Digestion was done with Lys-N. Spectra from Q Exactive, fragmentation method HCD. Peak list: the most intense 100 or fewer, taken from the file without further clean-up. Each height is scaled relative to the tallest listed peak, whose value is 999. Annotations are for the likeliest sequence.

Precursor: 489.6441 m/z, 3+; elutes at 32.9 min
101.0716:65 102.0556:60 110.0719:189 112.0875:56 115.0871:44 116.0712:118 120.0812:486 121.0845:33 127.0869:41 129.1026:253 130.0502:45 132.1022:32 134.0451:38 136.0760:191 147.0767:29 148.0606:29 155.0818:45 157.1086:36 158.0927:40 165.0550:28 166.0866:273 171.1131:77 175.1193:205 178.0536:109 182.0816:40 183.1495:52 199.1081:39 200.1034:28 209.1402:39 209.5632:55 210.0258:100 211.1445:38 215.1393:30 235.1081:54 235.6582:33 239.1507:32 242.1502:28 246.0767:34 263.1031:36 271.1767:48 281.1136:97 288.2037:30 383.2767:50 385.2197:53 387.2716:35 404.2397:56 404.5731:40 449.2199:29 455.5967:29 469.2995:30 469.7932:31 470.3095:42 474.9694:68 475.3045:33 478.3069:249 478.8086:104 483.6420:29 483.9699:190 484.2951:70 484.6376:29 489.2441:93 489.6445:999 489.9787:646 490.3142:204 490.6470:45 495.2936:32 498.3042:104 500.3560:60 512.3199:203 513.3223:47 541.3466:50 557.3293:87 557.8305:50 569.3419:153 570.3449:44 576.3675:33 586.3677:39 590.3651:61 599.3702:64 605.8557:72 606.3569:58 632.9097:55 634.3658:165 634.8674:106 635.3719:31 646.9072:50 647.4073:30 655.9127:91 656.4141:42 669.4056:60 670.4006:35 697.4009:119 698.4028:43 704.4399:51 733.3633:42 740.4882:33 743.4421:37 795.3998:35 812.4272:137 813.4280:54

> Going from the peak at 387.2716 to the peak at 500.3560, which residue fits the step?
Gap: 113.0844 | Match: leucine or isoleucine (L/I) | Residue mass: 113.0841

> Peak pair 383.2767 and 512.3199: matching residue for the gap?
Delta = 129.0432; match: glutamate (E) (residue mass 129.0426).

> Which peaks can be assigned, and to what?
175.1193 (y1 +R), 288.2037 (y2 +L), 387.2716 (y3 +V), 500.3560 (y4 +L), 478.3069 (y8 2+), 599.3702 (y10 2+ +LE), 655.9127 (y11 2+ +L), 383.2767 (b3 +RLL), 512.3199 (b4 +E), 590.3651 (b10 2+), 646.9072 (b11 2+ +L), 157.1086 (y1-H2O), 158.0927 (y1-NH3), 271.1767 (y2-NH3), 469.2995 (y8-H2O 2+), 469.7932 (y8-NH3 2+), 127.0869 (b2-NH3 2+), 495.2936 (b4-NH3), 483.6420 (parent-H2O 3+), 483.9699 (parent-NH3 3+), 489.6445 (parent 3+), 470.3095 (internal-TRLV), 569.3419 (internal-PTTRL), 102.0556 (Imm-E), 112.0875 (Imm-R-NH3), 478.8086 (y8 2+ M+1), 489.9787 (parent 3+ M+1), 490.3142 (parent 3+ M+2), 490.6470 (parent 3+ M+3), 513.3223 (b4 M+1), 570.3449 (internal-PTTRL M+1), 647.4073 (b11 2+ M+1), 656.4141 (y11 2+ M+1)

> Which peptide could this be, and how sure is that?
1. RLLEPTTRLVLR (almost certain)

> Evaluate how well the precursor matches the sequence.
The calculated value is m/z 489.6437, and the resulting error is +0.8 ppm.

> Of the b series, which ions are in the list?
b3, b4, b10 and b11.

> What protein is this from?
Ig-like domain-containing protein (BOX15_Mlig010706g3, A0A267DRH8), residues 770 to 781; it is shared, with other genes numbering 3.

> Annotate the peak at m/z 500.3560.
m/z 500.3560, ion y4, the last 4 residues (LVLR), charge 1+.